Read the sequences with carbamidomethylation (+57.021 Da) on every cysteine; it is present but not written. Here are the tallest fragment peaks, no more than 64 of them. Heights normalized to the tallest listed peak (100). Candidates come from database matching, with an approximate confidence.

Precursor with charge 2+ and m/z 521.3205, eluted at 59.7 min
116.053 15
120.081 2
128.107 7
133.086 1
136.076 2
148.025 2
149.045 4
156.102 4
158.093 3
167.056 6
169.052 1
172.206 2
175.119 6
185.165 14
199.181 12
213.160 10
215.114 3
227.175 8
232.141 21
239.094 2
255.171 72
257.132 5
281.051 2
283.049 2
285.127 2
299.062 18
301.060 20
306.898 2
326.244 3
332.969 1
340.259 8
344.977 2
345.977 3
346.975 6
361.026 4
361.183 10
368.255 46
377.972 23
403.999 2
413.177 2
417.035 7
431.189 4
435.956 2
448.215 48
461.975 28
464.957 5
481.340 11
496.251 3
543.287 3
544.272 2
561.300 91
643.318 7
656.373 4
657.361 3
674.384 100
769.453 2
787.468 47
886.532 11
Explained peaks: y1 +R (175.119); y2 +G (232.141); y3 +E (361.183); y4 +S (448.215); y5 +L (561.300); y6 +I (674.384); y7 +I (787.468); y8 +V (886.532); b1 +[Acetyl]-I (156.102); b2 +V (255.171); b3 +I (368.255); b4 +I (481.340); y1-NH3 (158.093); y2-NH3 (215.114); y4-NH3 (431.189); y5-H2O (543.287); y5-NH3 (544.272); y6-H2O (656.373); y6-NH3 (657.361); y7-H2O (769.453); a1 (128.107); a2 (227.175); a3 (340.259); internal VI-CO (185.165); internal VI (213.160); internal VII (326.244)
Proposed sequence: [Acetyl]-IVIILSEGR [99%]
Modifications: acetylation on the N-terminus; Molecular formula: C47H84N12O14; Monoisotopic mass: 1040.6230 Da; Matched intensity: 73%; Observed mass: 1040.626 Da; Order not fixed by the main ion series: none

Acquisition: The sample was taken from Homo sapiens. The proteins had been digested by trypsin. The method of fragmentation was HCD.